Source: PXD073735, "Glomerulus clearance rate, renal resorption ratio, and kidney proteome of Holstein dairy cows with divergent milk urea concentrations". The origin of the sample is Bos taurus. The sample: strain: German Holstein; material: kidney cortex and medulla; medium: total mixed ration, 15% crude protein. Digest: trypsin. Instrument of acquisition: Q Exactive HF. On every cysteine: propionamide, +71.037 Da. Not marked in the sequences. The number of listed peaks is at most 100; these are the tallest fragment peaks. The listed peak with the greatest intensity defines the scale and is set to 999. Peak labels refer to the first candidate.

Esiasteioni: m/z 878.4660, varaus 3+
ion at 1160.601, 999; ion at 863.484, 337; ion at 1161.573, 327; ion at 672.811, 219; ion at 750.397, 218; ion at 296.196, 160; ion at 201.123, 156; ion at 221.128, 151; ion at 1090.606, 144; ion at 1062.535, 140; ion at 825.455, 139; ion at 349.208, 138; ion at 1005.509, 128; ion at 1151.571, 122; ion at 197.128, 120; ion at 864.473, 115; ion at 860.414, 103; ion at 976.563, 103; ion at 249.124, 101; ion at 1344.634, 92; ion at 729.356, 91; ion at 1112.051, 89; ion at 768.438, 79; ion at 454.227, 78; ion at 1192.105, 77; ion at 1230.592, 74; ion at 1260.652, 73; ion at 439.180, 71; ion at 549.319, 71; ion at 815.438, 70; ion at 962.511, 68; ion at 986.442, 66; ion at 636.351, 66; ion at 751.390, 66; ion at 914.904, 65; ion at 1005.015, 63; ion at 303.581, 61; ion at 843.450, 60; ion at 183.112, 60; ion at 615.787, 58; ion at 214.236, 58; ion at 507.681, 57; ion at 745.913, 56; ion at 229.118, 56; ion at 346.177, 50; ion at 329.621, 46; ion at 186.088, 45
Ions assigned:
- y3 +TTK, 349.208
- y5 +SI, 549.319
- y6 +S, 636.351
- y7 +N, 750.397
- y8 +I, 863.484
- y9 +I, 976.563
- y10 +N, 1090.606
- y18(2+), 1005.015
- y19(2+) +D, 1062.535
- y20(2+) +V, 1112.051
- y21(2+) +P, 1160.601
- y23(2+) +SI, 1260.652
- b2 +IS, 201.123
- y21-18(2+), 1151.571
- b2-18, 183.112
- b3-18, 296.196
- int(PV), 197.128
- int(TML), 346.177
- y18(2+) 13C, 1005.509
Likeliest peptide: ISIPVDTSNRDTMLNIINSSITTK
Probability correct: 99%
Theoretical neutral mass: 2632.3742 Da; Mass error: +0.8 ppm; Protein match: T-complex protein 1 subunit gamma (CCT3, Q3T0K2); Taxon: Bos taurus; Neutral mass: 2632.376 Da; Residues the ladder does not order: T7-L14, S20-I21, T22-K24